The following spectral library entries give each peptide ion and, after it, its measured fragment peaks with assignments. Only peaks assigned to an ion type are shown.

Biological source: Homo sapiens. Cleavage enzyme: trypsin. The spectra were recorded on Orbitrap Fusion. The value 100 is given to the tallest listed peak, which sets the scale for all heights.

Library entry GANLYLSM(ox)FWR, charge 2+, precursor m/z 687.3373
120.081 24 imm(F)
129.066 21 b2
136.076 22 imm(Y)
159.092 30 imm(W)
175.119 18 y1
243.109 74 b3
328.199 31 a4
356.195 27 b4
361.199 16 y2
391.198 18 int. NLY
501.250 9 b5-H2O
508.265 10 y3
519.255 14 b5
655.310 11 y4
678.339 51 precursor-H2O++
742.341 59 y5
791.426 91 y6-CH4SO
855.425 79 y6
954.491 100 y7-CH4SO
1000.454 10 y7-H2O
1018.488 80 y7
1067.578 16 y8-CH4SO
1131.576 9 y8
Estimated probability: 99%